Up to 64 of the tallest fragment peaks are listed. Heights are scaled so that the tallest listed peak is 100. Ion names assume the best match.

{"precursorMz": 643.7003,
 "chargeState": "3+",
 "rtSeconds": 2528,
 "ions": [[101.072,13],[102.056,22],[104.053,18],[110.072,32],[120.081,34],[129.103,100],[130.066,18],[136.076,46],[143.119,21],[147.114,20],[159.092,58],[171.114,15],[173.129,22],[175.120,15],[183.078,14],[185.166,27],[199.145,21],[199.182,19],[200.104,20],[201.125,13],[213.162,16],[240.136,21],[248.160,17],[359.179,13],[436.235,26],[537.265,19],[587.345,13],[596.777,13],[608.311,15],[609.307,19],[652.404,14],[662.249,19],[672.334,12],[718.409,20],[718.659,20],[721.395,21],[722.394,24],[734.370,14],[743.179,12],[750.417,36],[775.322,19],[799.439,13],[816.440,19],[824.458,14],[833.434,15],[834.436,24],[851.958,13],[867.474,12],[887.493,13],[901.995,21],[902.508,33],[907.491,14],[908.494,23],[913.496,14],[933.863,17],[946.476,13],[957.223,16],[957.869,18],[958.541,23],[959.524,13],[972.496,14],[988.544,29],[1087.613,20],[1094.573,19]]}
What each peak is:
101.07  Q immonium
102.06  E immonium
136.08  Y immonium
175.12  y1
587.35  y5
750.42  y6
Best hit: VQDVLIEPTAIYVDVVR (confidence 60%)

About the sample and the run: The study's record names Nitratidesulfovibrio vulgaris str. Hildenborough and Methanococcus maripaludis S2. Recorded for this sample: material: whole cells; medium: CCMA medium, anaerobic, 37 °C; time: stationary phase. Cleavage enzyme: trypsin. Setup: Orbitrap Exploris 480, HCD.